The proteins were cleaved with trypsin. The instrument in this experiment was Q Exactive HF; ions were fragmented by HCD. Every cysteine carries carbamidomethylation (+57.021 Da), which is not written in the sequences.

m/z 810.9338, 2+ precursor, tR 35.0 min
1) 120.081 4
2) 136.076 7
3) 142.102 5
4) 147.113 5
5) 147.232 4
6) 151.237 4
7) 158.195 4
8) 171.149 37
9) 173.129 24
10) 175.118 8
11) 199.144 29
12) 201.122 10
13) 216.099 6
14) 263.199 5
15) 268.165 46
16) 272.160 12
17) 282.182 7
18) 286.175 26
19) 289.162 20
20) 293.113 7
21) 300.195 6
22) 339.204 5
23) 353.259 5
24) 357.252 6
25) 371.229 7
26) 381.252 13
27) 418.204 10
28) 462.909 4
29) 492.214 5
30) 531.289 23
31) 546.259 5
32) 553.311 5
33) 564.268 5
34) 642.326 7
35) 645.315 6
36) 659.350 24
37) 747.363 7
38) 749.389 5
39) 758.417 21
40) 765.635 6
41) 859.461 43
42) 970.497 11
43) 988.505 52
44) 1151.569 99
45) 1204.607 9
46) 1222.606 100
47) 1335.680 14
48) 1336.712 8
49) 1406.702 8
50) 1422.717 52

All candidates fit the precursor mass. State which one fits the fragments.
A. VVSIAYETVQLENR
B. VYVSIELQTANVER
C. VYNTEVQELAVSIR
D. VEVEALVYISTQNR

Choice A, VVSIAYETVQLENR.

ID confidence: firm, 99%
Matched peaks: 1222.606 y10, 1151.569 y9, 1422.717 y12, 988.505 y8, 268.165 b3-H2O, 859.461 y7, 171.149 a2, 199.144 b2, 286.175 b3, 173.129 int(SI-CO), 659.350 y5, 531.289 y4, 758.417 y6, 289.162 y2, 1335.680 y11, 381.252 b4-H2O, 272.160 int(SIA), 970.497 y8-H2O, 418.204 y3, 201.122 int(SI), 1204.607 y10-H2O, 175.118 y1, 371.229 int(VSIA), 642.326 y5-NH3, 293.113 int(YE), 136.076 imm(Y)